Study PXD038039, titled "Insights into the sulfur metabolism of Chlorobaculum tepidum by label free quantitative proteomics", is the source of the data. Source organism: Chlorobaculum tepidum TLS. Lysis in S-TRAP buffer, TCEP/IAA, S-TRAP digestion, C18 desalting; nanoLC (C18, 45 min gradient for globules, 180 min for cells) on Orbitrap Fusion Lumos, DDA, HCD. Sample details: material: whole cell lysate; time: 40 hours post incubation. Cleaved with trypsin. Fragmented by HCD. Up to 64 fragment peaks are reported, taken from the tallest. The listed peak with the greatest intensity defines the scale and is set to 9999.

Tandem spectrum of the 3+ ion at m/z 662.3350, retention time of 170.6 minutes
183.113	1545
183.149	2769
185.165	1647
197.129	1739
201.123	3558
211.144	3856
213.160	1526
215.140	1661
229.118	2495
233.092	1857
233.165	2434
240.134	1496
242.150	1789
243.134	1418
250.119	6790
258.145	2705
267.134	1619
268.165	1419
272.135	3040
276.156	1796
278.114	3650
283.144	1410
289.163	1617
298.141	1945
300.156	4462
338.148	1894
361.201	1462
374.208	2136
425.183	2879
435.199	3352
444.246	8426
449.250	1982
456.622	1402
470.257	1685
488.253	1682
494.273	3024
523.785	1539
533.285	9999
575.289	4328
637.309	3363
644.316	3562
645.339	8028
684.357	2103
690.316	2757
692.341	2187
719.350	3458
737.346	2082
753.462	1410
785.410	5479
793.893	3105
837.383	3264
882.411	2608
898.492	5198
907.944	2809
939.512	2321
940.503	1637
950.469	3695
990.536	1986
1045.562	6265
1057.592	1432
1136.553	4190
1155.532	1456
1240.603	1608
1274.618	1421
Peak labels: 276.156 is y2; 444.246 is y4; 575.289 is y5; 690.316 is y6; 837.383 is y7; 950.469 is y8; 1136.553 is y9; 637.309 is y10^2+; 737.346 is y12^2+; 793.893 is y13^2+; 907.944 is y15^2+; 300.156 is b3; 258.145 is y2-H2O; 298.141 is int. PAE; 338.148 is int. EAH
Peptide: GLEVIEAHWLFDMPAEK
Conf.: confident
PTMs: none
Formula: C92H137N21O26S
Calculated monoisotopic mass: 1983.9764 Da
Share of listed intensity explained: 28%
Bonds covered: 12 of 16
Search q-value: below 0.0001
From protein: 1-deoxy-D-xylulose 5-phosphate reductoisomerase (dxr, Q8KG43)
Protein positions: 217-233
Species: Chlorobaculum tepidum
Neutral mass: 1983.983 Da